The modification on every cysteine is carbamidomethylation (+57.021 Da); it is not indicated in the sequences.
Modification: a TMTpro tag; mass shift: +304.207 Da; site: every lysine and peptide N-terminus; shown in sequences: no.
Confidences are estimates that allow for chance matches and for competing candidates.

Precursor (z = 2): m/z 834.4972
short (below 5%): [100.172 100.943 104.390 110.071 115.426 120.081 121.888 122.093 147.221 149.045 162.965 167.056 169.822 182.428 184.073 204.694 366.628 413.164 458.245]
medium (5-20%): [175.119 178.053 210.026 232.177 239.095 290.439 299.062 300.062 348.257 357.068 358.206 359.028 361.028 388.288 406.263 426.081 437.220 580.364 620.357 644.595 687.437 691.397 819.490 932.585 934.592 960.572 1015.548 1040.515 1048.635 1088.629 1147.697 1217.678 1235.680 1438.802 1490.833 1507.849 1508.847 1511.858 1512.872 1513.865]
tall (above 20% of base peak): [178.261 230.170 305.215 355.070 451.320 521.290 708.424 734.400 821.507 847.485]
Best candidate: TDVNILQEK
Chance of being right: 99%
Elemental formula: C61[13C]14H128N14[15N]4O23; Theoretical neutral mass: 1666.9751 Da; Share of listed intensity explained: 45%; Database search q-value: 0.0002; Protein: Dystrophin (Dmd, P11531); Location: 2178-2186; Organism: Mus musculus; Order not fixed by the main ion series: none
Peak assignments:
* 305.215 = intact tag
* 406.263 = b1
* 451.320 = y1
* 521.290 = b2
* 580.364 = y2
* 620.357 = b3
* 691.397 = y3-NH3
* 708.424 = y3
* 734.400 = b4
* 819.490 = a5
* 821.507 = y4
* 847.485 = b5
* 934.592 = y5
* 960.572 = b6
* 1048.635 = y6
* 1088.629 = b7
* 1147.697 = y7
* 1217.678 = b8

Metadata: Sample origin: Mus musculus. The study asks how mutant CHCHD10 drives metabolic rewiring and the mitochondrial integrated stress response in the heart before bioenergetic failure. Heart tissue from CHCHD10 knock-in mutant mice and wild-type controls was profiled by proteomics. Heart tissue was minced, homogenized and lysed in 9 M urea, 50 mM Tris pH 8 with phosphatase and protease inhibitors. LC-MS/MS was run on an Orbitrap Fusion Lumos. Experimental condition: material: heart. The enzyme used for digestion was trypsin. The instrument was Orbitrap Fusion Lumos, and the fragmentation method was HCD.